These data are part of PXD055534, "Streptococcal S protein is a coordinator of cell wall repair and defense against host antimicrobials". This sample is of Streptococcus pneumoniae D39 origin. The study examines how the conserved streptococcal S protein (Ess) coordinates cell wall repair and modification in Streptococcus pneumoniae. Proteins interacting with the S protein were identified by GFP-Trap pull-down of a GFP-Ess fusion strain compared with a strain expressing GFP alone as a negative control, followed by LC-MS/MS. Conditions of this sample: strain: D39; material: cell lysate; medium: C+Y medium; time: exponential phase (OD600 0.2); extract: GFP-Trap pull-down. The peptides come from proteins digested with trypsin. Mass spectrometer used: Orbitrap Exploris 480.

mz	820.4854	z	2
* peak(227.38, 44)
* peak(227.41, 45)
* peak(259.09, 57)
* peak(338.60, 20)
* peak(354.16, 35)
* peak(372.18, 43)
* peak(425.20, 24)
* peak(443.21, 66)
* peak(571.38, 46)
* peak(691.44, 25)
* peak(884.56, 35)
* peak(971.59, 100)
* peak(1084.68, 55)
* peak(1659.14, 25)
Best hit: EELALISGQKPLITK - 0.99
Chemical formula: C74H130N18O23; Calculated mass: 1638.9556 Da; Cleavages seen: 7 of 14; Peptide ends: one end was not made by the enzyme; Residues the ladder does not order: G8-K10, P11-K15
Ion assignments:
ion	m/z
y5	571.38
y8	884.56
y9	971.59
y10	1084.68
y13(2+)	691.44
b2	259.09
b3	372.18
b4	443.21
b3-H2O	354.16
b4-H2O	425.20